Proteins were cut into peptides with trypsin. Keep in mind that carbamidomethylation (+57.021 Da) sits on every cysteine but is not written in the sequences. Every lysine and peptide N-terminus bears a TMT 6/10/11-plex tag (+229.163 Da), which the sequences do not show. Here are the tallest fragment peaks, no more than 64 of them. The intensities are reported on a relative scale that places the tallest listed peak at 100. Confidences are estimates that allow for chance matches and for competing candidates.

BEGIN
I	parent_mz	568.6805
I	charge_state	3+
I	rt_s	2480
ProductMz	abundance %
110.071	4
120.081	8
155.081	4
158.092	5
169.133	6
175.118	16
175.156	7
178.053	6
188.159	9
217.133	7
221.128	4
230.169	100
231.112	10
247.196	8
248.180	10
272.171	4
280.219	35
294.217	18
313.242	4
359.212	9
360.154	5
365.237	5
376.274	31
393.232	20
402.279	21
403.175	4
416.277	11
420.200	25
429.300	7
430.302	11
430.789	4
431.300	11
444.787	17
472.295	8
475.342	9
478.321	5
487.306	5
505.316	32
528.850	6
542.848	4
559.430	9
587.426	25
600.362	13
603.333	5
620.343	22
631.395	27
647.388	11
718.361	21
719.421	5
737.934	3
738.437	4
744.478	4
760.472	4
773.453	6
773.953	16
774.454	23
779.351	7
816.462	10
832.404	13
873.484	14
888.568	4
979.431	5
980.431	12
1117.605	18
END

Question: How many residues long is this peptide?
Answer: 9 residues.

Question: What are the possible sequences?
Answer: KPFGPVDEK
Estimated confidence: 0.99

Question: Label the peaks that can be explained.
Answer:
m/z 376.274: y1
m/z 505.316: y2
m/z 620.343: y3
m/z 816.462: y5
m/z 873.484: y6
m/z 1117.605: y8
m/z 587.426: b1
m/z 294.217: b1(2+)
m/z 416.277: b3(2+)
m/z 888.568: b4
m/z 444.787: b4(2+)
m/z 542.848: b6(2+)
m/z 600.362: b7(2+)
m/z 487.306: y2-18
m/z 559.430: a1
m/z 120.081: imm. F
m/z 230.169: cleaved tag

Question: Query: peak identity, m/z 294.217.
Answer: For m/z 294.217, the assignment is b1(2+): the first residue (K), charge 2+.